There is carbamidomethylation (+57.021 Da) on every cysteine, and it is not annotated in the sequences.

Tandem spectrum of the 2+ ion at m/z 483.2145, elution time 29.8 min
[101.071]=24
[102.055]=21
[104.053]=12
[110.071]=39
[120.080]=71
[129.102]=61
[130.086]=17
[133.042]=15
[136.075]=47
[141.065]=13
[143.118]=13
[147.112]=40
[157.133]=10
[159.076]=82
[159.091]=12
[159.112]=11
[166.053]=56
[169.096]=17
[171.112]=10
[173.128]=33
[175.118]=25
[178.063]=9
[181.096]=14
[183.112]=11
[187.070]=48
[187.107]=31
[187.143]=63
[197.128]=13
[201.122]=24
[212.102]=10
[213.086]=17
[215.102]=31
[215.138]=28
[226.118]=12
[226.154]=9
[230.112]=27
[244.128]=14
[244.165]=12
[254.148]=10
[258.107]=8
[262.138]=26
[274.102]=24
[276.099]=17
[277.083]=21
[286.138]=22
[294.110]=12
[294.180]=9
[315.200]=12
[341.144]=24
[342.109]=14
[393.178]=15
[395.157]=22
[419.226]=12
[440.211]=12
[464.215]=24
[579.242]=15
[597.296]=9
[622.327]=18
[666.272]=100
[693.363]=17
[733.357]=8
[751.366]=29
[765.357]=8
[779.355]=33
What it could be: {"DAISDAMDK": "firm, 99%"}
Chemical formula: C38H64N10O17S
Intensity explained: 34%
Cleavages seen: 7 of 8
Protein match: Uncharacterized protein LOC116305500 (LOC116305500, A0A6P8IVI4)
Residues whose order the peaks leave open: D1-A2
Labelled peaks: {"imm. M": 104.053, "y(1)-H2O": 129.102, "y(1)-NH3": 130.086, "y(1)": 147.112, "a(2)": 159.076, "b(2)": 187.070, "y(2)-H2O": 244.128, "y(2)": 262.138, "int. SDA": 274.102, "y(3)": 393.178, "y(4)": 464.215, "y(5)": 579.242, "y(6)": 666.272, "y(7)": 779.355}

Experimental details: Taxonomy: Actinia fragacea. Experimental condition: extract: SDT buffer protein extract, trypsin digest. The peptides result from digestion with trypsin. Precursors were fragmented using HCD; instrument: Q Exactive HF.